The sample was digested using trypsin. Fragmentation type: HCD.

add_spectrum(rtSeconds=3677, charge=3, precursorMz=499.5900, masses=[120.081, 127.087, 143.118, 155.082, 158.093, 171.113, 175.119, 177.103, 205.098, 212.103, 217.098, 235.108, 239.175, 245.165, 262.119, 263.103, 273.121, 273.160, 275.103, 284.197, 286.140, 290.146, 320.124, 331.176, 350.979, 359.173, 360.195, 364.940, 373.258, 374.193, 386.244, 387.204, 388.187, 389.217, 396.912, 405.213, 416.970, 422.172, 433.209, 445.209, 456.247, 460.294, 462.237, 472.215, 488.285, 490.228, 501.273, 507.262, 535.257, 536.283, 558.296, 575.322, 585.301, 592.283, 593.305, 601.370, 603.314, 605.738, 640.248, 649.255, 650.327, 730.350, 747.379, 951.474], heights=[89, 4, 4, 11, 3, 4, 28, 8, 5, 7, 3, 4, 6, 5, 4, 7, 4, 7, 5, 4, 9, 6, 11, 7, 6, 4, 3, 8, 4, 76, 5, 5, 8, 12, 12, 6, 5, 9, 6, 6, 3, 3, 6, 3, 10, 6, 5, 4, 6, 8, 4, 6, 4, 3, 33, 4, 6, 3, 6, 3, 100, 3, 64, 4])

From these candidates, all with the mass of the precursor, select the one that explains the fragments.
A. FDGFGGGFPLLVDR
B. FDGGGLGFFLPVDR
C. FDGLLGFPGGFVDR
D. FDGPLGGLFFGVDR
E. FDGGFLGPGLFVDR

Pick C, FDGLLGFPGGFVDR.

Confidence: 99%
Peak labels:
650.33,y6
120.08,immonium F
374.19,y7++
747.38,y7
593.31,y5
175.12,y1
389.22,y3
320.12,b3
155.08,int PG
286.14,int DGL
536.28,y4
177.10,int GF-CO
263.10,b2
212.10,int PGG
603.31,b6
575.32,a6
433.21,b4
405.21,a4
290.15,y2
205.10,int GF
127.09,int PG-CO
171.11,int GL
235.11,a2
359.17,int GFPG
262.12,int GGF
284.20,int GLL
585.30,b6-H2O
143.12,int GL-CO
273.12,y2-NH3
951.47,y9
730.35,y7-NH3
158.09,y1-NH3